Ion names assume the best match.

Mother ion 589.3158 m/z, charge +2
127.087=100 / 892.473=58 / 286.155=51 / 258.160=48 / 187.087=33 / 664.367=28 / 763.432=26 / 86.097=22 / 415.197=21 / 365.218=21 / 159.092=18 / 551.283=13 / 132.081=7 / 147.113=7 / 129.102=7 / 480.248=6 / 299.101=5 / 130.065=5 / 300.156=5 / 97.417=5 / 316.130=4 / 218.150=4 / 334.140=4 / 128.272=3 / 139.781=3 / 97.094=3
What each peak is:
86.097,Imm-L/I
129.102,y1-18
147.113,y1
159.092,Imm-W
218.150,y2
258.160,a2
286.155,b2
300.156,int(LAD)
316.130,int(WE)
334.140,int(ADF)
365.218,y3
415.197,b3
480.248,y4
551.283,y5
664.367,y6
763.432,y7
892.473,y8
Best candidate: VWEVLADFAK
Reliability: 99%
Modifications: none; Calculated monoisotopic mass: 1176.6179 Da; Mass error: -0.7 ppm; Matched intensity: 68%; Backbone bonds with an ion: 8 of 9; Species: Nitrososphaera viennensis; Neutral mass: 1176.617 Da; Order not shown by the fragments: V1-W2

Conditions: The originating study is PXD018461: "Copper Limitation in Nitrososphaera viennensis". Sample: Nitrososphaera viennensis EN76. Conditions of this sample: strain: EN76; material: cells; treatment: copper limitation (TETA chelator); time: 13 days; extract: TRIzol protein extract. Protein cleavage by trypsin. What were the spectra measured on? Q Exactive Plus. The peak lists were processed by MaxQuant, which moves fragments of known charge to their 1+ m/z.